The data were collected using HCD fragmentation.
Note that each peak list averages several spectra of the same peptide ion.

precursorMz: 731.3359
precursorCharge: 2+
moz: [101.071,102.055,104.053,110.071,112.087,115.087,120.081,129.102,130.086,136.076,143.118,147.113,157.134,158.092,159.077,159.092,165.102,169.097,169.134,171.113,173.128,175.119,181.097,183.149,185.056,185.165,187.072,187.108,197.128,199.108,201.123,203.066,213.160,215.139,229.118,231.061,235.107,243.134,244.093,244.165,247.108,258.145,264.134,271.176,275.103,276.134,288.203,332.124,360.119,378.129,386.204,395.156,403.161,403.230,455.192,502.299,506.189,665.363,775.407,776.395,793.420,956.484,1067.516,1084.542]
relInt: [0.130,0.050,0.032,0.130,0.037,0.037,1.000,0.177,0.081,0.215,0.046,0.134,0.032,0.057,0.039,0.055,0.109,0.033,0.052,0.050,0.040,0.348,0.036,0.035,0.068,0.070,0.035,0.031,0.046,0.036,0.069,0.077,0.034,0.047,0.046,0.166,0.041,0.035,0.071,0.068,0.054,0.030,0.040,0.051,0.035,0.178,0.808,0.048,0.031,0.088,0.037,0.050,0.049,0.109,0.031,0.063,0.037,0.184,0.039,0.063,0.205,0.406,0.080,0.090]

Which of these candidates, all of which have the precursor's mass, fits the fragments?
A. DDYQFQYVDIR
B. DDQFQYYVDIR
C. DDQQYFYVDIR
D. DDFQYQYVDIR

D, that is, DDFQYQYVDIR.

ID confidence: high, 99%
What each peak is: 101.071 immonium Q, 112.087 immonium R-NH3, 120.081 immonium F, 136.076 immonium Y, 158.092 y1-NH3, 175.119 y1, 201.123 int(DI-CO), 203.066 a2, 229.118 int(DI), 231.061 b2, 271.176 y2-NH3, 276.134 int(FQ), 288.203 y2, 360.119 b3-H2O, 378.129 b3, 386.204 y3-NH3, 403.230 y3, 455.192 int(YQY), 502.299 y4, 506.189 b4, 665.363 y5, 775.407 y6-H2O, 776.395 y6-NH3, 793.420 y6, 956.484 y7, 1067.516 y8-NH3, 1084.542 y8